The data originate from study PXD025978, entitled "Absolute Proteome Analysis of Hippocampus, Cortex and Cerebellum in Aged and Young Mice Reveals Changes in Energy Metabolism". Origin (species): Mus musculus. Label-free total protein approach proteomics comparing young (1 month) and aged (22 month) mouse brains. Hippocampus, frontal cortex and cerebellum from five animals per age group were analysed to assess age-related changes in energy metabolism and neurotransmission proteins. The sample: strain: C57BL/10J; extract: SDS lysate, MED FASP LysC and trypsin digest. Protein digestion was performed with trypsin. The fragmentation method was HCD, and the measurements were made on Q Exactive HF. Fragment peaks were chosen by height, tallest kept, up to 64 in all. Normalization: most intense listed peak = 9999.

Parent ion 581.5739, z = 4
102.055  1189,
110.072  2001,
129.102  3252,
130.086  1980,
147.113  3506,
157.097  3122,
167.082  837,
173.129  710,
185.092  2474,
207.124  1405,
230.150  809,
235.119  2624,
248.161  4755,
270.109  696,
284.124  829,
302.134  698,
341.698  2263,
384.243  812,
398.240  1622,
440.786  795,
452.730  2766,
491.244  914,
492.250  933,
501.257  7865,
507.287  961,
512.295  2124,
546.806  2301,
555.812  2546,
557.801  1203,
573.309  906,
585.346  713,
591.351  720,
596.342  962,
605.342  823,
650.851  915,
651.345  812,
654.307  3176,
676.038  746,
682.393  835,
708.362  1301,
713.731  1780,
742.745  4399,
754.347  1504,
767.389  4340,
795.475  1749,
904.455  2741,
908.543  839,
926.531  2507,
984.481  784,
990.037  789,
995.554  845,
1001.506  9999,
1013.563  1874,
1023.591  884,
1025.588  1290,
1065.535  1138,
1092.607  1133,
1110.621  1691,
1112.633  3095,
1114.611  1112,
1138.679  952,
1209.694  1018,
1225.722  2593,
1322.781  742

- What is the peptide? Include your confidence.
  PSLIRDLLDSVLPHLYNETK [99%]

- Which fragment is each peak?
  102.055 is imm. E; 110.072 is imm. H; 129.102 is y1-H2O; 130.086 is y1-NH3; 147.113 is y1; 157.097 is a2; 167.082 is b2-H2O; 185.092 is b2; 207.124 is internal PH-CO; 230.150 is y2-H2O; 235.119 is internal PH; 248.161 is y2; 284.124 is internal DSV-H2O; 302.134 is internal DSV; 341.698 is b6 2+; 398.240 is b7 2+; 452.730 is y7 2+; 491.244 is y4; 492.250 is y8-H2O 2+; 501.257 is y8 2+; 512.295 is b9 2+; 546.806 is b10-H2O 2+; 555.812 is b10 2+; 557.801 is y9 2+; 596.342 is b11-H2O 2+; 605.342 is b11 2+; 650.851 is y11 2+; 654.307 is y5; 676.038 is y17 3+; 682.393 is b6; 708.362 is y12 2+; 713.731 is y18 3+; 742.745 is y19 3+; 754.347 is internal PHLYNE; 767.389 is y6; 795.475 is b7; 904.455 is y7; 908.543 is b8; 984.481 is y8-NH3; 1001.506 is y8; 1013.563 is y17 2+; 1023.591 is b9; 1092.607 is b10-H2O; 1110.621 is b10; 1209.694 is b11; 1322.781 is b12

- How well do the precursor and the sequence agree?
  The theoretical value, m/z 581.5719, yields a relative error of +3.5 ppm.

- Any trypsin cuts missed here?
  1 skipped, after R5.

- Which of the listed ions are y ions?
  y1, y2, y4, y5, y6, y7, y8, y9, y11, y12, y17, y18 and y19.

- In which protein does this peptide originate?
  Cullin-associated NEDD8-dissociated protein 1 (Cand1, Q6ZQ38), residues 1038 to 1057.